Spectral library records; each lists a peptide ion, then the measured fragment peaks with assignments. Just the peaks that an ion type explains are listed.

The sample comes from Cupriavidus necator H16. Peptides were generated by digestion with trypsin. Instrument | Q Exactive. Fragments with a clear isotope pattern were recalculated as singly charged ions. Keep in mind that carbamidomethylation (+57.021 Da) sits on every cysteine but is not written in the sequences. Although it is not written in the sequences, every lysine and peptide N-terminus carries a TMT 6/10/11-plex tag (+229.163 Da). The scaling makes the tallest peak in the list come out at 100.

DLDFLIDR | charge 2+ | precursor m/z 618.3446
112.088   8 imm. R-NH3
120.082   33 imm. F
158.093   10 y1-NH3+
175.120   74 y1+
230.171   48 tag ion
273.120   9 y2-NH3+
290.148   5 y2+
345.198   23 b1+
573.310   47 b3+
663.383   31 y5+
720.378   30 b4+
805.467   6 a5+
833.462   22 b5+
891.492   13 y7+
1061.572   8 b7+
1235.687   100 p+
Conf.: very strong

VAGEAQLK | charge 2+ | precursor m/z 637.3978
230.172   42 tag ion
301.246   12 a1+
329.241   16 b1+
372.283   1 a2+
376.278   14 y1+
400.278   7 b2+
457.300   3 b3+
489.362   7 y2+
558.348   3 a4+
586.342   9 b4+
600.394   1 y3-NH3+
617.422   4 y3+
629.387   2 a5+
657.379   6 b5+
688.458   6 y4+
757.443   2 a6+
785.438   10 b6+
817.502   1 y5+
874.523   7 y6+
898.522   5 b7+
945.560   15 y7+
1273.795   100 p+
Conf.: very strong

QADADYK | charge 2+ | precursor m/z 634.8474
101.072   3 imm. Q
230.172   52 tag ion
330.236   11 a1+
358.231   20 b1+
376.278   14 y1+
401.273   2 a2+
429.268   5 b2+
539.342   34 y2+
544.295   25 b3+
615.332   4 b4+
625.846   2 p-H2O++
654.369   5 y3+
725.406   16 y4+
730.359   27 b5+
840.433   5 y5+
893.420   4 b6+
911.472   10 y6+
1268.693   100 p+
Conf.: very strong

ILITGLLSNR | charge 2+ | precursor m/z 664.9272
112.088   3 imm. R-NH3
158.094   3 y1-NH3+
175.120   12 y1+
230.172   35 tag ion
272.137   4 y2-NH3+
272.162   2 int. ITG
315.261   14 a1+
343.256   18 b1+
359.169   3 y3-NH3+
376.196   2 y3+
385.246   2 int. LITG
456.341   15 b2+
569.424   7 b3+
652.463   2 b4-H2O+
655.924   2 p-H2O++
659.386   4 y6+
670.472   3 b4+
709.484   3 b5-H2O+
727.494   11 b5+
760.434   8 y7+
812.582   3 a6+
840.578   10 b6+
873.518   9 y8+
953.662   3 b7+
986.602   19 y9+
1328.851   100 p+
Conf.: very strong

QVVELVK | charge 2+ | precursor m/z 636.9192
101.072   1 imm. Q
230.171   29 tag ion
330.235   7 a1+
358.230   22 b1+
376.277   17 y1+
429.304   3 a2+
457.299   12 b2+
475.346   7 y2+
528.374   1 a3+
556.368   8 b3+
588.430   8 y3+
657.414   1 a4+
685.410   12 b4+
717.473   8 y4+
798.494   9 b5+
816.541   9 y5+
897.562   5 b6+
915.611   7 y6+
1272.833   100 p+
Conf.: very strong